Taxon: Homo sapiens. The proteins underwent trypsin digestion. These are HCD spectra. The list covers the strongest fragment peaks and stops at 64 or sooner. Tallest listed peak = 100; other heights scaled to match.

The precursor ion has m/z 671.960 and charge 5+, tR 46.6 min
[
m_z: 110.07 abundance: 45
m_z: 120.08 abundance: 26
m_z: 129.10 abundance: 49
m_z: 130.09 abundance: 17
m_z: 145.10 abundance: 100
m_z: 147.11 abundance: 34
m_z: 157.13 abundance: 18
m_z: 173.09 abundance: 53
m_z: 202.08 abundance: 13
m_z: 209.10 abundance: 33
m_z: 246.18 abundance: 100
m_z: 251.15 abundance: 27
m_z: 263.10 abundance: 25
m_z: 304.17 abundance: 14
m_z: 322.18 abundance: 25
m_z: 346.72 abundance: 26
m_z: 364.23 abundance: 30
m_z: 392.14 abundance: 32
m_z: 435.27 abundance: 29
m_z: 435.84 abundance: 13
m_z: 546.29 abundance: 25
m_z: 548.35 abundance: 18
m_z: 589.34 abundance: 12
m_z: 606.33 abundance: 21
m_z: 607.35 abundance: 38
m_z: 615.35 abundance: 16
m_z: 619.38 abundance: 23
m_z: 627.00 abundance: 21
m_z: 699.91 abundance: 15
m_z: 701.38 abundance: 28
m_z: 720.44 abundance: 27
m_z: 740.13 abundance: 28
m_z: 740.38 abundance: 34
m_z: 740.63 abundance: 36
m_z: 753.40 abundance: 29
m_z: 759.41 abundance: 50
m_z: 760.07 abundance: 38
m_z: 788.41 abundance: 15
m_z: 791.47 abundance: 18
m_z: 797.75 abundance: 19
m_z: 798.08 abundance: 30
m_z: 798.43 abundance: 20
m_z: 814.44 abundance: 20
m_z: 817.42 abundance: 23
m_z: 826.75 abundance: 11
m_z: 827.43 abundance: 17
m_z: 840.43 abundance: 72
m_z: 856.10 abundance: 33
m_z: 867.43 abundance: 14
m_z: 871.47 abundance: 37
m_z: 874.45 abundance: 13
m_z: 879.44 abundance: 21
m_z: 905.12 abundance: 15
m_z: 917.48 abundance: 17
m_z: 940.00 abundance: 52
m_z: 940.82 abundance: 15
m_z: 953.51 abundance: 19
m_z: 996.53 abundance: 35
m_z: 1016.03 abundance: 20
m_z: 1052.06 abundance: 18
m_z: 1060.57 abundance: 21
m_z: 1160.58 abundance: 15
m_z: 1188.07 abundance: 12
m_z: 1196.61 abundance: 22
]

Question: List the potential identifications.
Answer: TALLHALASSDGVQIHNTENIRLLLEGGADVK, probability 99%

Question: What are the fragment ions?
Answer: H immonium 110.07 | y1-H2O 129.10 | y1-NH3 130.09 | a2 145.10 | y1 147.11 | b2 173.09 | internal-HA 209.10 | y2 246.18 | internal-LH 251.15 | b6++ 304.17 | internal-LHA 322.18 | internal-LLH 364.23 | internal-ALLH 435.27 | y6 546.29 | b6-H2O 589.34 | b6 607.35 | y17+++ 627.00 | b7 720.44 | y21+++ 759.41 | y8 788.41 | b8 791.47 | y22+++ 797.75 | y22+++ isotope 798.08 | y15++ 814.44 | y23+++ 826.75 | y16++ 871.47 | y25+++ 879.44 | y17++ 940.00 | y27+++ 940.82 | y18++ 996.53 | y19-NH3++ 1052.06 | y19++ 1060.57